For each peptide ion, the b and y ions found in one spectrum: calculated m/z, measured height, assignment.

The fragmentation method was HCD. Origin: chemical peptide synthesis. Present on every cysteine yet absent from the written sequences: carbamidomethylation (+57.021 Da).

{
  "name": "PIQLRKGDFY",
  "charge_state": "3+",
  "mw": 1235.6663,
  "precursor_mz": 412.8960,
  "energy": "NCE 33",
  "peak_mz": [182.0812,211.1441,329.1496,339.2027,368.7451,397.2558,449.7427,452.2867,454.7693,513.7720,528.3035,570.3140,608.3879,629.2930,785.3940,898.4781,908.5312,1026.5367],
  "intensity": [100,24,12,12,2,5,2,2,43,16,4,35,3,2,3,13,9,5],
  "ion": ["y1+","b2+","y2+","b3+","b6++","b7++","y7++","b4+","b8++","y8++","b9++","y9++","b5+","y5+","y6+","y7+","b8+","y8+"]
}

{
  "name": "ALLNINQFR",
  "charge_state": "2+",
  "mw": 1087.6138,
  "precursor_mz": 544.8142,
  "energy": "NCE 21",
  "peak_mz": [175.1190,185.1284,298.2125,322.1874,396.2116,412.2554,450.2459,452.7536,509.2956,525.3395,564.2889,639.3824,677.3729,767.4410,791.4158,904.4999,914.5094],
  "intensity": [7,57,26,13,4,18,9,100,12,15,60,2,26,3,58,35,2],
  "ion": ["y1+","b2+","b3+","y2+","y6++","b4+","y3+","y7++","y8++","b5+","y4+","b6+","y5+","b7+","y6+","y7+","b8+"]
}

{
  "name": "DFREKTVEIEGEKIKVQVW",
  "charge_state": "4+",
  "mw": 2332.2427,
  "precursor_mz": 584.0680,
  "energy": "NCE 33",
  "peak_mz": [205.0972,304.1656,389.1981,438.7323,503.2536,559.7957,624.3170,639.0227,676.3413,677.3688,710.3915,781.3965],
  "intensity": [100,20,13,7,13,20,13,13,27,20,13,7],
  "ion": ["y1+","y2+","b6++","b7++","b8++","b9++","b10++","y16+++","b5+","b17+++","b18+++","b13++"]
}

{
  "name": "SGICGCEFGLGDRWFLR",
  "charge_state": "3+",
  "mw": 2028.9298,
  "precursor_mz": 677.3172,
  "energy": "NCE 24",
  "peak_mz": [145.0608,258.1448,418.1755,475.2538,560.3065,633.8408,698.3621,778.3774,806.8881,886.9034,943.4454,971.9562],
  "intensity": [2,13,9,2,4,6,6,10,70,100,4,1],
  "ion": ["b2+","b3+","b4+","y7++","y9++","y10++","y11++","y12++","y13++","y14++","y15++","y16++"]
}

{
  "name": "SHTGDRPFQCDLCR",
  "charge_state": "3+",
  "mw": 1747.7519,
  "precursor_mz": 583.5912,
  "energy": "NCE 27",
  "peak_mz": [175.1190,225.0982,326.1459,448.2337,548.2391,563.2606,626.2897,651.2700,683.8032,712.3139,723.2913,762.8378,1095.4711],
  "intensity": [2,43,6,6,1,2,4,3,1,34,2,100,1],
  "ion": ["y1+","b2+","b3+","y3+","y8++","y4+","y9++","b11++","y10++","y11++","y5+","y12++","y8+"]
}

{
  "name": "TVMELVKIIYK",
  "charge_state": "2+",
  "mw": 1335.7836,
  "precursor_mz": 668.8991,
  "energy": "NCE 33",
  "peak_mz": [147.1128,201.1234,310.1761,332.1638,423.2602,438.7995,461.2065,503.3208,536.3442,568.8410,574.2905,618.3752,664.4392,673.3589,763.5076,876.5917,914.5380,1005.6343,1027.6221,1136.6748],
  "intensity": [47,98,43,14,21,10,17,10,24,52,12,9,35,8,43,50,21,49,10,100],
  "ion": ["y1+","b2+","y2+","b3+","y3+","y7++","b4+","y8++","y4+","y9++","b5+","y10++","y5+","b6+","y6+","y7+","b8+","y8+","b9+","y9+"]
}

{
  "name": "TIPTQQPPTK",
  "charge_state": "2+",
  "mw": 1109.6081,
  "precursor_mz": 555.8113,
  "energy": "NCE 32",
  "peak_mz": [147.1128,215.1390,345.2133,400.2191,442.2660,448.7455,570.3246,698.3832,799.4308,896.4836],
  "intensity": [3,9,3,2,42,100,5,12,19,34],
  "ion": ["y1+","b2+","y3+","y7++","y4+","y8++","y5+","y6+","y7+","y8+"]
}